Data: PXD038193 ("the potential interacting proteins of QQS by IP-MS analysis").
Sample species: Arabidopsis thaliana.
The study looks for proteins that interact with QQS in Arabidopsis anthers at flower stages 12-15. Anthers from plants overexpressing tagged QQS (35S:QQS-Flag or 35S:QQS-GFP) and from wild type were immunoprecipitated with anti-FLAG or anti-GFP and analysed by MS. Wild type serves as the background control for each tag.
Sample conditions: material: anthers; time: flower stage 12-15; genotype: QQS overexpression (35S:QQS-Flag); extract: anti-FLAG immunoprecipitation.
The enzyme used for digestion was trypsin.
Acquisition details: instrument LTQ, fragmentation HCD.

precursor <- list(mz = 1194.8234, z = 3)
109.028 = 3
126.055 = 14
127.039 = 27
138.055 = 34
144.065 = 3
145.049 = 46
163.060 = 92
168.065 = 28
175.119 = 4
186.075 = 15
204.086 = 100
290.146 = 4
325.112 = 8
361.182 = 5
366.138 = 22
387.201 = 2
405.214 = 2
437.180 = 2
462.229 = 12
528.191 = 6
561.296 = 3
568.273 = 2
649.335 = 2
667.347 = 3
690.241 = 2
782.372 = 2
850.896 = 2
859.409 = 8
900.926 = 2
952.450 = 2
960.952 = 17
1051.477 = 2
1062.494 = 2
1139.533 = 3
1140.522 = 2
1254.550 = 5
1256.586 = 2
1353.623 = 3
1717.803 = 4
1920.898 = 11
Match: FGLSYVDFNN[Glycan:HexNAc2Hex9]VTADR [0.90]
Modified residues: an N-glycan of composition HexNAc2Hex9 on N10; Formula: C147H228N22O80; Theoretical neutral mass: 3581.4449 Da; Error: +1.0 ppm; Explained intensity: 58%; Measured neutral mass: 3581.448 Da; Order not fixed by the main ion series: F1-S4, F8-N10
Peak annotations: ox HexNAc (204.086) | ox HexNAc fragment (138.055) | ox HexNAc-2H2O (168.065) | ox HexHexNAc (366.138) | Y1^2+ (960.952) | ox HexNAc-H2O (186.075) | y4 (462.229) | Y1 (1920.898) | Y0^2+ (859.409) | ox Hex2HexNAc (528.191) | y3 (361.182) | y1 (175.119) | Y0 (1717.803) | y2 (290.146) | ox HexNAc fragment (144.065) | b6 (667.347) | y5 (561.296) | b11 (1256.586) | b7 (782.372) | b5 (568.273) | b4-18 (387.201) | Y2^2+ (1062.494) | b4 (405.214) | y9 (1051.477) | b6-18 (649.335)